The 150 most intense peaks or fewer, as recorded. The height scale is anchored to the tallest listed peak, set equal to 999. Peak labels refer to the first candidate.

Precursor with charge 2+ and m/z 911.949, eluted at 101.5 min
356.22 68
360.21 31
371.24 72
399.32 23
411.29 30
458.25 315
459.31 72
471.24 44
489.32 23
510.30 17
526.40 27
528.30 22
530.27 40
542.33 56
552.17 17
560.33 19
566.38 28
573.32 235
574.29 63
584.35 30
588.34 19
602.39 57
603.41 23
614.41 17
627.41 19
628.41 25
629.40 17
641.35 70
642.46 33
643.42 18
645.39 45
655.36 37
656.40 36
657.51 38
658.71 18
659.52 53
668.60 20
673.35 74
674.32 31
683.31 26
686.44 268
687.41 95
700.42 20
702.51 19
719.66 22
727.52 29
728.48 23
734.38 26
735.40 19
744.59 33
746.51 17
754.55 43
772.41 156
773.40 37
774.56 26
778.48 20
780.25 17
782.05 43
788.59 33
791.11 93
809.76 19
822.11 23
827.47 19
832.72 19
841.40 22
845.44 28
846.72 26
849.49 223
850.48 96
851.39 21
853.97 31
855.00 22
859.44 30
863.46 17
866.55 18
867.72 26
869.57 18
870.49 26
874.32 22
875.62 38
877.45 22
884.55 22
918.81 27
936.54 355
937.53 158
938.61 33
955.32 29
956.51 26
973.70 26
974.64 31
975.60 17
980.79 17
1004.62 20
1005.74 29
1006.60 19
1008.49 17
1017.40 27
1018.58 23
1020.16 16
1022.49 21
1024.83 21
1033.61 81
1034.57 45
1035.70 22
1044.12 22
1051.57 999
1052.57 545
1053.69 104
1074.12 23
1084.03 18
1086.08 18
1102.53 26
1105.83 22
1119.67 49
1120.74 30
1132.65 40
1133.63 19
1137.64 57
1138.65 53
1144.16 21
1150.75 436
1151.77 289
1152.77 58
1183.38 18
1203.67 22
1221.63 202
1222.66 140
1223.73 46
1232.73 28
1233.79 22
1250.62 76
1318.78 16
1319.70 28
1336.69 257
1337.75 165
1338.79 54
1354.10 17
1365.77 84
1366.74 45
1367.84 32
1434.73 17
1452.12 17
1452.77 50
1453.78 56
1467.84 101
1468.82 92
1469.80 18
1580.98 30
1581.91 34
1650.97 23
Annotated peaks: b3 (356.22); y3 (371.24); y4 (458.25); y5 (573.32); b5-H2O (584.35); a6 (645.39); b6-H2O (655.36); b6 (673.35); b6 M+1 (674.32); y6 (686.44); y6 M+1 (687.41); b7 (772.41); b7 M+1 (773.40); y14++ (791.11); y7 (849.49); y7 M+1 (850.48); a8 (859.44); y8 (936.54); y8 M+1 (937.53); b9 (974.64); b9 M+1 (975.60); y9-H2O (1033.61); y9 (1051.57); y9 M+1 (1052.57); y10-H2O (1132.65); b10 (1137.64); y10 (1150.75); y10 M+1 (1151.77); y11-H2O (1203.67); y11 (1221.63); y11 M+1 (1222.66); b11 (1250.62); y12-NH3 (1319.70); y12 (1336.69); y12 M+1 (1337.75); b12 (1365.77); b12 M+1 (1366.74); b13 (1452.77); b13 M+1 (1453.78); y13 (1467.84); y13 M+1 (1468.82)
Shortlist: {"LELMDAVDSYIDSPVR": 0.99}
Modifications: none; Calculated mass: 1821.8819 Da; Matched intensity: 67%; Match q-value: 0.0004; Source protein: Elongation factor Tu (tuf, Q600B6); Termini: one end was not made by the enzyme

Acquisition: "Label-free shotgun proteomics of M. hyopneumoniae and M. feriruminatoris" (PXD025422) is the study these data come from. The study covers Mesomycoplasma hyopneumoniae 232 and Mycoplasma feriruminatoris. Sample conditions: strain: 232; material: cells; medium: Hayflick medium without glucose with 0.5% sodium pyruvate; time: 48 h growth. Peptides were generated by digestion with trypsin. Acquired on LTQ Orbitrap Velos with CID. Low-resolution MS/MS; allow 0.5 m/z on fragment masses.